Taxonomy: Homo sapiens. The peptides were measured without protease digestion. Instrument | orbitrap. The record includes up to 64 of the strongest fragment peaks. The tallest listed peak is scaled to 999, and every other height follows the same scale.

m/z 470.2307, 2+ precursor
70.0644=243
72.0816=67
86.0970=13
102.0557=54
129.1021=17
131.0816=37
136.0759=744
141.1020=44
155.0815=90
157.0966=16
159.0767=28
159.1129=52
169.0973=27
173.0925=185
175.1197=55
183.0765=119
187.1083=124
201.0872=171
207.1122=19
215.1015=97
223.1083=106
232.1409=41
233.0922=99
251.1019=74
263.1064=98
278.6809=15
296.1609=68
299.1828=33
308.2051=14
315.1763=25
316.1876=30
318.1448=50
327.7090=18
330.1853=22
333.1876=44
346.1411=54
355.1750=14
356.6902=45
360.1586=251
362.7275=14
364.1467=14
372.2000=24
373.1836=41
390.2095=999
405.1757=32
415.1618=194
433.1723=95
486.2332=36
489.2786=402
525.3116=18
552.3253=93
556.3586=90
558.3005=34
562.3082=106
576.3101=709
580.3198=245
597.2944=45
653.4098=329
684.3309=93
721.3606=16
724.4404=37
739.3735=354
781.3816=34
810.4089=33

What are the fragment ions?
390.2095 -> y4 | 136.0759 -> Imm-Y | 576.3101 -> y6 | 489.2786 -> y5 | 739.3735 -> y7 | 173.0925 -> a2 | 201.0872 -> b2 | 187.1083 -> int SV | 183.0765 -> b2-18 | 223.1083 -> int YS-28 | 233.0922 -> int YS-18 | 433.1723 -> b4-18 | 251.1019 -> int YS | 72.0816 -> Imm-V | 175.1197 -> y1 | 102.0557 -> a1 | 346.1411 -> b3-18 | 159.1129 -> int SV-28 | 333.1876 -> y3 | 373.1836 -> y4-17 | 232.1409 -> y2 | 131.0816 -> int GT-28 | 558.3005 -> y6-18 | 810.4089 -> y8 | 159.0767 -> int GT | 169.0973 -> int SV-18 | 315.1763 -> y3-18 | 372.2000 -> y4-18 | 129.1021 -> int VG-28 | 157.0966 -> int VG | 721.3606 -> y7-18 | 364.1467 -> b3

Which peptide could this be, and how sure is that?
EAYSVGTGR (prob. 0.99)

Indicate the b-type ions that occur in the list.
b2 and b3.

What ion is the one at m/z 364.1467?
The peak at m/z 364.1467 is the ion b3, which here means the first 3 residues (EAY), charge 1+.

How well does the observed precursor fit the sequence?
Compared with the calculated m/z (470.2302), the error amounts to +1.2 ppm.

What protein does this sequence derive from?
Peregrin (BRPF1, P55201), residues 1049 to 1057.